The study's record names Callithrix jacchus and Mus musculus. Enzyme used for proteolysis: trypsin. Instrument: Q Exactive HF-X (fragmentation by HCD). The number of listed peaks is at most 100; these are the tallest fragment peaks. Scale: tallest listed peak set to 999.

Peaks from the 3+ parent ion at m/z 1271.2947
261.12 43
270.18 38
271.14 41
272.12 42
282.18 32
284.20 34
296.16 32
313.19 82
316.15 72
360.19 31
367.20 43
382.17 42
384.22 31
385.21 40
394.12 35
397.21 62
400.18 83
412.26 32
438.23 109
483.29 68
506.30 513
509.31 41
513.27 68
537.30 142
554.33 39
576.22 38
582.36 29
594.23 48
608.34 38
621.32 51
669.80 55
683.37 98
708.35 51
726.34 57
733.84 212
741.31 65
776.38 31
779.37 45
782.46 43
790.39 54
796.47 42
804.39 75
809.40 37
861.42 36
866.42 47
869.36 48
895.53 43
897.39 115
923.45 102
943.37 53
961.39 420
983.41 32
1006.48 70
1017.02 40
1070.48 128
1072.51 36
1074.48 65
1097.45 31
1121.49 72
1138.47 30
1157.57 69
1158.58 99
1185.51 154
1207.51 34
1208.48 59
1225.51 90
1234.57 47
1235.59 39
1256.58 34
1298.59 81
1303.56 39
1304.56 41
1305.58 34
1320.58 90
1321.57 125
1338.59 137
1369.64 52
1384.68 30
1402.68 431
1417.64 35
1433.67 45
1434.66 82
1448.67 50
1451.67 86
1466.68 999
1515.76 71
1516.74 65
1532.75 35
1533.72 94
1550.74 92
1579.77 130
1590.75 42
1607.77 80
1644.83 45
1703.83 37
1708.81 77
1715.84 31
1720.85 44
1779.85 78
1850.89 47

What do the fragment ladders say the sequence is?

The precursor, m/z 1271.2947 with charge state 3+, has neutral mass 3810.862 Da.

y ladder (C-terminus first), start = water + proton (19.018):
y(n) 506.30: +487.28 = a gap that this step does not resolve
y(n) 621.32: +115.02 = D
y(n) 708.35: +87.03 = S
y(n) 809.40: +101.05 = T
y(n) 866.42: +57.02 = G
y(n) 923.45: +57.03 = G
y(n) 1070.48: +147.03 = M(+15.99)
y(n) 1185.51: +115.03 = D
y(n) 1298.59: +113.08 = L/I
y(n) 1369.64: +71.05 = A
y(n) 1466.68: +97.04 = P
y(n) 1579.77: +113.09 = L/I
y(n) 1708.81: +129.04 = E
y(n) 1779.85: +71.04 = A
y(n) 1850.89: +71.04 = A
Intact peptide (MH+) less the final y ion: 1960.98 = a gap that this step does not resolve

b ladder (N-terminus first), start = proton (1.007):
b(n) 316.15: +315.14 = a gap that this step does not resolve
b(n) 594.23: +278.08 = possibly D + Y, or M + M(+15.99)
b(n) 741.31: +147.08 = F
b(n) 869.36: +128.05 = Q
b(n) 983.41: +114.05 = N
b(n) 1097.45: +114.04 = N
b(n) 1225.51: +128.06 = Q
b(n) 1338.59: +113.08 = L/I
b(n) 1451.67: +113.08 = L/I
b(n) 1550.74: +99.07 = V
b(n) 1607.77: +57.03 = G
b(n) 1720.85: +113.08 = L/I

Across the two ladders, b 1720.85 to the complement of y 1850.89: 241.14 = possibly L/I + Q

Putting the steps together: [315.14][278.08]FQNNQLLVGL[241.14]AAELPALDM[+15.9949]GGTSD[487.28]. This is not a full sequence. L = Leu or Ile.

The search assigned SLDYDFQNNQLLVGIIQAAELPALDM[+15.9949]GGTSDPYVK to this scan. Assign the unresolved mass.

The gap of 315.14 is SLD, calculated 315.143.
The gap of 278.08 is YD, calculated 278.090.
The gap of 241.14 is IQ, calculated 241.143.
The gap of 487.28 is PYVK, calculated 487.279.
Peptide mass: 3810.866 Da (calculated).

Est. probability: 0.99
What each peak is:
506.30: y4
621.32: y5
708.35: y6
809.40: y7
866.42: y8
923.45: y9
1070.48: y10
1185.51: y11
1298.59: y12
1369.64: y13
1466.68: y14
733.84: y14++
1579.77: y15
790.39: y15++
1708.81: y16
1779.85: y17
1850.89: y18
316.15: b3
594.23: b5
741.31: b6
869.36: b7
983.41: b8
1097.45: b9
1225.51: b10
1338.59: b11
1451.67: b12
1550.74: b13
1607.77: b14
1720.85: b15
1006.48: y10-CH4SO
1402.68: y14-CH4SO
1448.67: y14-H2O
1515.76: y15-CH4SO
1715.84: y17-CH4SO
576.22: b5-H2O
1207.51: b10-H2O
1208.48: b10-NH3
1320.58: b11-H2O
1321.57: b11-NH3
1433.67: b12-H2O
1434.66: b12-NH3
1533.72: b13-NH3
1590.75: b14-NH3
1703.83: b15-NH3
261.12: int(PY)
270.18: int(LVG)
271.14: int(QAA)
272.12: int(AAE)
282.18: int(LPA)
284.20: int(GII)
313.19: int(IQA)
360.19: int(PYV)
384.22: int(IQAA)
385.21: int(AAEL)
394.12: int(DYD)
397.21: int(PALD)
400.18: int(QAAE)